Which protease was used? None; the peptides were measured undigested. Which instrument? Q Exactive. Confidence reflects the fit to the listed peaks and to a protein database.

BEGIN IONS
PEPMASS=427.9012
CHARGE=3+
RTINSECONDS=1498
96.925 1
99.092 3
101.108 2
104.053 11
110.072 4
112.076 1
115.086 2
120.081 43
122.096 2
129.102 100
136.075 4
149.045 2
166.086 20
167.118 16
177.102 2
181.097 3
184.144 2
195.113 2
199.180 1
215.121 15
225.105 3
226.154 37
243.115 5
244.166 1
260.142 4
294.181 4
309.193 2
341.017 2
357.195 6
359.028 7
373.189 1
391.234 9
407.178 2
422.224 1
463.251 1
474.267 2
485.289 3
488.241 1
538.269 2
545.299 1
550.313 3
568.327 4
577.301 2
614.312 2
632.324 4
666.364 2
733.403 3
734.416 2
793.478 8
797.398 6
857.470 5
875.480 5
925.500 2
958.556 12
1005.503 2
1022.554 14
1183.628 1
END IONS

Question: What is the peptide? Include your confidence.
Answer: KMPKMKM[Oxidation]PKF
Assignment confidence: very strong

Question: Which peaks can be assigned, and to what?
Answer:
120.08 F immonium
166.09 y(1)
1022.55 y(8)
958.56 y(8)-CH4SO
104.05 M immonium
391.23 y(3)
797.40 y(6)
357.20 b(3)
243.12 b(2)-NH3
294.18 y(2)
260.14 b(2)
632.32 internal PKMKM[Oxidation]
733.40 y(6)-CH4SO
485.29 b(4)
577.30 y(9)^2
538.27 y(4)
101.11 a(1)
666.36 y(5)
925.50 y(7)
407.18 internal MKM[Oxidation]
474.27 y(4)-CH4SO
463.25 y(7)^2
545.30 y(9)-CH4SO^2
422.22 p-NH3^3
373.19 internal KM[Oxidation]P

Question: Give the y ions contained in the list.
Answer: y1, y2, y3, y4, y5, y6, y7, y8 and y9.